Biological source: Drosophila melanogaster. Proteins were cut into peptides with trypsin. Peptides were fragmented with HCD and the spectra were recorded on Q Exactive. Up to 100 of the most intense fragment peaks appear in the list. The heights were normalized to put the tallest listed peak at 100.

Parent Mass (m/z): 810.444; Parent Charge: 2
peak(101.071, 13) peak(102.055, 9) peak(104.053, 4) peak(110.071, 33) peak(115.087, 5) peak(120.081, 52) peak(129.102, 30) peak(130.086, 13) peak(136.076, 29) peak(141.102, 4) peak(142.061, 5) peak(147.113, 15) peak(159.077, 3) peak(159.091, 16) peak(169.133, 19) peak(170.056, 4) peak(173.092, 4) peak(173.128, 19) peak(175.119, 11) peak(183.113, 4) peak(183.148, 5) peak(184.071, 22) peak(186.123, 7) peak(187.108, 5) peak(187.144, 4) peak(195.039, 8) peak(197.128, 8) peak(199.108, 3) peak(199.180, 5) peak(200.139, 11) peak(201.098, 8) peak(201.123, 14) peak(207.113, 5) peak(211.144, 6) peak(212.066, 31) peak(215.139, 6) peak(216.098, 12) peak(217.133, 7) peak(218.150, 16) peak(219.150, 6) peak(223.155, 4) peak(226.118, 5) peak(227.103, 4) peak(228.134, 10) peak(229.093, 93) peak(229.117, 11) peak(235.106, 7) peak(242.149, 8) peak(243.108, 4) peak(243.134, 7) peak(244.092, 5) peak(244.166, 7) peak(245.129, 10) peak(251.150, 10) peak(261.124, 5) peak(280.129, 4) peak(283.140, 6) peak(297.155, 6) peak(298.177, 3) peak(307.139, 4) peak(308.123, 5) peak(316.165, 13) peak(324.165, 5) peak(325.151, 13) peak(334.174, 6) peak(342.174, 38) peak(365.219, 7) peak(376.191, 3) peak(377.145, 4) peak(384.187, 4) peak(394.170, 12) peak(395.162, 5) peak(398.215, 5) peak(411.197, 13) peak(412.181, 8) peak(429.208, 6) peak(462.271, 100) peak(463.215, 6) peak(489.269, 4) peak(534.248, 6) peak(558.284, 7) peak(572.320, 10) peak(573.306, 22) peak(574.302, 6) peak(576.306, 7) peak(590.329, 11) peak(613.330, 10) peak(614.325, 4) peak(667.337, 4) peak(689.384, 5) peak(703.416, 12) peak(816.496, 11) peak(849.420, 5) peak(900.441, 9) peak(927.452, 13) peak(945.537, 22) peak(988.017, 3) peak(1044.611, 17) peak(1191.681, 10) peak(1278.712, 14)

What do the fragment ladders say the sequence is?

Precursor m/z 810.444, charge 2+, neutral mass 1618.873 Da.

Stepping through the y ions from the C-terminus, beginning from water plus a proton (19.018):
y1 147.113: +128.095 = K
y2 218.150: +71.037 = A
y3 365.219: +147.069 = F
y4 462.271: +97.052 = P
y5 590.329: +128.058 = Q
y6 703.416: +113.087 = L/I
y7 816.496: +113.080 = L/I
y8 945.537: +129.041 = E
y9 1044.611: +99.074 = V
y10 1191.681: +147.070 = F
y11 1278.712: +87.031 = S
Last y ion to MH+: 341.17 = a stretch that the mass alone does not identify

b series, reading in from the N-terminus, initial value a proton (1.007):
b2 229.093: +228.086 = a gap (could be M + P, or N + N, in either order)
b3 342.174: +113.081 = L/I
b4 429.208: +87.034 = S

These steps get as far as [228.086 Da]LSFVELLQPFAK, leaving the gaps open. L stands for leucine or isoleucine, which have the same mass.

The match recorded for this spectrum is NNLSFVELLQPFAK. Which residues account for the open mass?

NN weighs 228.086, for the gap of 228.086.
Total: 1618.872 Da calculated, 1618.873 Da from the precursor.

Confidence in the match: very high
Assignments:
mz,ion
462.271,y4
229.093,b2
120.081,imm F
342.174,b3
212.066,b2-NH3
129.102,y1-H2O
573.306,y5-NH3
945.537,y8
1044.611,y9
218.150,y2
147.113,y1
1278.712,y11
201.123,y2-NH3
316.165,PFA internal
101.071,imm Q
411.197,b4-H2O
130.086,y1-NH3
325.151,b3-NH3
703.416,y6
229.117,VE internal
200.139,y2-H2O
816.496,y7
590.329,y5
245.129,PF internal
1191.681,y10
228.134,NL internal
102.055,imm E
900.441,b8-NH3
412.181,b4-NH3
201.098,a2
242.149,LQ internal
243.134,EL internal
365.219,y3
217.133,PF-CO internal
235.106,SF internal
215.139,EL-CO internal
429.208,b4
334.174,SFV internal
463.215,SFVE internal
226.118,QP internal
324.165,b3-H2O
207.113,SF-CO internal
489.269,FVEL internal